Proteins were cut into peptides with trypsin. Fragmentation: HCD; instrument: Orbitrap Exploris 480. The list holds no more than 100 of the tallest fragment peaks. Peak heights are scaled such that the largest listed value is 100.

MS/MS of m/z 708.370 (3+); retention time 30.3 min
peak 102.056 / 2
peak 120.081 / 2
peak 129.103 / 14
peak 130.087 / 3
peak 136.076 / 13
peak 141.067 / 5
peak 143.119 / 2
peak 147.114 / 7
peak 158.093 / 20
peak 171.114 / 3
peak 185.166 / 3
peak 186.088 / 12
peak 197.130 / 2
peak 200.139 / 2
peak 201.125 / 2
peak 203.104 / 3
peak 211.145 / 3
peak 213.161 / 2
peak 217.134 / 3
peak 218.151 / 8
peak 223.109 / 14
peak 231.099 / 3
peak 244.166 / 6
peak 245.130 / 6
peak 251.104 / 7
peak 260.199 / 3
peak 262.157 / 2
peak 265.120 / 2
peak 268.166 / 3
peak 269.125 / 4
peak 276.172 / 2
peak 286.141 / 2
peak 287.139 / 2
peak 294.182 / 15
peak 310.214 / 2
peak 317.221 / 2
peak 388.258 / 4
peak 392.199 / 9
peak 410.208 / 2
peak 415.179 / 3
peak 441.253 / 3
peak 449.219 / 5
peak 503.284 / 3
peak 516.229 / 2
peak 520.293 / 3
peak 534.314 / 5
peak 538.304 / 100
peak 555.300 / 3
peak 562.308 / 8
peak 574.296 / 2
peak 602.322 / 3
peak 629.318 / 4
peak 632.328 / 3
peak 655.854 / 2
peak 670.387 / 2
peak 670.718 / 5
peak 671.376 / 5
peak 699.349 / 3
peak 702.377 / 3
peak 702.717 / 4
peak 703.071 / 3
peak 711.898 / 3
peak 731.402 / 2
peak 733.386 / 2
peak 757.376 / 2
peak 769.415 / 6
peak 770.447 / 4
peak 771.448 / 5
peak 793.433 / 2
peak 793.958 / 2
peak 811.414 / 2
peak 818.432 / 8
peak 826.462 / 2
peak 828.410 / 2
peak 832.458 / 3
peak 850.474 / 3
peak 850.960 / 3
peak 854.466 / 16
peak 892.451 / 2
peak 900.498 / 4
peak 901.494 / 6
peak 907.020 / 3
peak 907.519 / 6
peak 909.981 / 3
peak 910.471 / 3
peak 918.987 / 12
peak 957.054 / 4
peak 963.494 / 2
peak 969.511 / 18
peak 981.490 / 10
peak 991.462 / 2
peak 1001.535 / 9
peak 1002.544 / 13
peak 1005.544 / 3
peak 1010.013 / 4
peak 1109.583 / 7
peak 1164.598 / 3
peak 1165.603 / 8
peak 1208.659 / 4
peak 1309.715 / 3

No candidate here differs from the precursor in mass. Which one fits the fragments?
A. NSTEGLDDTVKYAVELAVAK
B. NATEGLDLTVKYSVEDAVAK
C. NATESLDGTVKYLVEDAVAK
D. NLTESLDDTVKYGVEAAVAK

Option: B; peptide: NATEGLDLTVKYSVEDAVAK.

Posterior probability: 99%
Interpreted peaks:
102.06	imm. E
129.10	y1-H2O
130.09	y1-NH3
136.08	imm. Y
147.11	y1
158.09	a2
186.09	b2
200.14	y2-H2O
201.13	y2-NH3
218.15	y2
269.13	b3-H2O
286.14	internal-GLD
287.14	b3
317.22	y3
388.26	y4
503.28	y5
555.30	y10(2+)
632.33	y6
702.38	precursor-H2O(3+)
702.72	precursor-H2O(3+)+i
711.90	y13(2+)
731.40	y7
769.42	y14(2+)
818.43	y8
854.47	y16(2+)
909.98	y17-H2O(2+)
910.47	y17-NH3(2+)
918.99	y17(2+)
963.49	y9-H2O
969.51	y18(2+)
981.49	y9
1109.58	y10
1208.66	y11
1309.72	y12